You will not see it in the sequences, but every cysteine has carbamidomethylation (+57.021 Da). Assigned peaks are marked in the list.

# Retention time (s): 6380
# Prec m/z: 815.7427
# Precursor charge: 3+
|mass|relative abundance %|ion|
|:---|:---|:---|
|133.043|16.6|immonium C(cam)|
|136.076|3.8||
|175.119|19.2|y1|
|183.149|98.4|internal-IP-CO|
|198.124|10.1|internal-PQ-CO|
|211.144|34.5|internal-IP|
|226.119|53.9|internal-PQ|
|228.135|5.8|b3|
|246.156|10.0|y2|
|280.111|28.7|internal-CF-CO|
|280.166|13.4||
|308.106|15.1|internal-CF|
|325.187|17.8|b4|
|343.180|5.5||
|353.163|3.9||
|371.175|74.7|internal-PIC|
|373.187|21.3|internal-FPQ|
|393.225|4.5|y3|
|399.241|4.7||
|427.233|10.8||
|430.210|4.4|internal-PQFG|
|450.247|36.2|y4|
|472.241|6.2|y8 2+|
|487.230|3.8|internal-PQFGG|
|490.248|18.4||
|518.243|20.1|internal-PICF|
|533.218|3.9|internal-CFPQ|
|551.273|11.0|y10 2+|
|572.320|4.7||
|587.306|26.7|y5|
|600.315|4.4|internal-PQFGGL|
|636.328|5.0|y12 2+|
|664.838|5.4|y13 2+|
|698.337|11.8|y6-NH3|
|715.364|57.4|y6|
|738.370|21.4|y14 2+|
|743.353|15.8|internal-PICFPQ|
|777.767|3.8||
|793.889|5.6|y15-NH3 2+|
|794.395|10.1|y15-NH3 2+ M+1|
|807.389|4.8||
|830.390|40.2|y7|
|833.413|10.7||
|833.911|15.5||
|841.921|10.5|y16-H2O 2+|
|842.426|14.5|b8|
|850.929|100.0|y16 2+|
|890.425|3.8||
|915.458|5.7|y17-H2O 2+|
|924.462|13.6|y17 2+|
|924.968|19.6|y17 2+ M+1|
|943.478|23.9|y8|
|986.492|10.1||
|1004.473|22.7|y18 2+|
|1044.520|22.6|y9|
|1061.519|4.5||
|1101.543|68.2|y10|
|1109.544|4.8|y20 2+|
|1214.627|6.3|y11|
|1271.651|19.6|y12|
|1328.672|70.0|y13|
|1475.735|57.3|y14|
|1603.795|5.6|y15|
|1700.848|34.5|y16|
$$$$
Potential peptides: {"GGIPICFPQFGGLGTLDQHGFAR": "confident, 99%"}
Explained intensity: 91% | Cleavages seen: 20 of 22 | From protein: glucose-6-phosphate 1-epimerase (KK1_016913, A0A151T5S8) | Taxon: Cajanus cajan | Order taken from the database: G1-I3

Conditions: Organism(s): Cajanus cajan. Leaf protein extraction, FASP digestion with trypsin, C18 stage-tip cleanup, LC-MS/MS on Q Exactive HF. Sample details: material: leaf. Protein digestion was performed with trypsin. Measured on Q Exactive HF.